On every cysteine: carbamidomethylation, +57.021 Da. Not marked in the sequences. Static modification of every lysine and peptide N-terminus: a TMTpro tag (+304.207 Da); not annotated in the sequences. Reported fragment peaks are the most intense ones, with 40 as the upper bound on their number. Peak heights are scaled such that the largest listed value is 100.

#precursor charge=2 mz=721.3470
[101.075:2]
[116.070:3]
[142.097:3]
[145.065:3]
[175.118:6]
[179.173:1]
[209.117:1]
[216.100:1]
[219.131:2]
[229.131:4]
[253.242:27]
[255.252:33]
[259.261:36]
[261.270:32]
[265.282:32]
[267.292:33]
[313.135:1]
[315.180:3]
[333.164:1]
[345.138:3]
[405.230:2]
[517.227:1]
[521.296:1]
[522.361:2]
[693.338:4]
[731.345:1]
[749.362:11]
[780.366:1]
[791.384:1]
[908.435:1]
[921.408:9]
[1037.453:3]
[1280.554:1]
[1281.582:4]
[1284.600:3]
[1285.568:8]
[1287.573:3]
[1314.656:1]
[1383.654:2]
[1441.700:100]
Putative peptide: TDGDSQEMVR
Posterior probability: 0.90
Formula: C51[13C]7H97N15[15N]2O23S | Calculated mass: 1440.6839 Da | Error: -3.1 ppm | Share of listed intensity explained: 36% | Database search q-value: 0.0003 | Protein's organism: Cricetulus griseus | Observed mass: 1440.679 Da | Stretches of unproven order: T1-D2, G3-D4, M8-V9
Assignments: 175.118 is y1, 405.230 is y3, 521.296 is b2, 693.338 is b4, 731.345 is y6-H2O, 749.362 is y6, 780.366 is b5, 908.435 is b6, 921.408 is y8, 1037.453 is b7, 1441.700 is prec

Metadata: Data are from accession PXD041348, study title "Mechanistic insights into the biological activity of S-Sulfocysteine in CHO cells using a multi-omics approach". The biological source of the sample is Cricetulus griseus. Sample details: run type: fraction series; strain: CHO-K1 GS; material: cells; extract: tryptic peptides, high pH reversed-phase fraction; fraction: fraction 1. Peptides were generated by digestion with trypsin. For these measurements the instrument was timsTOF Pro.